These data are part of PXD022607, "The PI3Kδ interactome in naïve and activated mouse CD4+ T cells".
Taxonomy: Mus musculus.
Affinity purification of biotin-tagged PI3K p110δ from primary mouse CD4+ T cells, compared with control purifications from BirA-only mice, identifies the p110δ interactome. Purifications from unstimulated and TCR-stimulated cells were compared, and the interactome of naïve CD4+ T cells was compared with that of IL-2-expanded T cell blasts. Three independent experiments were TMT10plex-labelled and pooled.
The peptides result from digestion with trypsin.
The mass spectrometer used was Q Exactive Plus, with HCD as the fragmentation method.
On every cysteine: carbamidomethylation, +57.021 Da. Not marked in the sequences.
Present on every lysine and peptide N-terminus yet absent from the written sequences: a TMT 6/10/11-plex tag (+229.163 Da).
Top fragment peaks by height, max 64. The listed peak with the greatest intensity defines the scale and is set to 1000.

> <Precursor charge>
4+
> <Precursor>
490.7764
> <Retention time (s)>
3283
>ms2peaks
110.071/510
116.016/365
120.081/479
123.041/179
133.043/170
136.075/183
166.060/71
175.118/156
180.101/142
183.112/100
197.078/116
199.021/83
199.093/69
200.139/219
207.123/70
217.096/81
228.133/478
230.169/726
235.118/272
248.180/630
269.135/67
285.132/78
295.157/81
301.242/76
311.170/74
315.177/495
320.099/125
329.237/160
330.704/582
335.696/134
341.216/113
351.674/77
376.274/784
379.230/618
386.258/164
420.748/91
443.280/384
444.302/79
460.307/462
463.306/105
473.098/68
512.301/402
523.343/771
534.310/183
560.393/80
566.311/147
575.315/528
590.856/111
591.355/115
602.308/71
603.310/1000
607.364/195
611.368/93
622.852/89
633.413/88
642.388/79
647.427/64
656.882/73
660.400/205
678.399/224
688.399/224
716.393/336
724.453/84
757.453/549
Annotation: H immonium = 110.071; F immonium = 120.081; C(cam) immonium = 133.043; int LN-CO = 200.139; int PH-CO = 207.123; int LN = 228.133; intact tag = 230.169; int PH = 235.118; int HF = 285.132; a1 = 301.242; b1 = 329.237; y3 2+ = 330.704; int LLN = 341.216; y1 = 376.274; y4 2+ = 379.230; b2 = 386.258; b3 = 443.280; y2 = 523.343; y7-CH4SO 2+ = 534.310; y7 2+ = 566.311; a4 = 575.315; y8-CH4SO 2+ = 590.856; y8-CH4SO 2+ isotope = 591.355; b4 = 603.310; y8 2+ = 622.852; y3-H2O = 642.388; y3 = 660.400; a5 = 688.399; b5 = 716.393; y4 = 757.453
Suggested sequence: VGGCLLNLM(+15.99)PHFK (prob. 99%)
Mods: oxidation on M9
Formula: C83[13C]8H148N20[15N]2O21S2
Monoisotopic mass: 1959.0840 Da
Explained intensity: 65%
Cleavages seen: 10 of 12
Species: Mus musculus
Precursor neutral mass: 1959.076 Da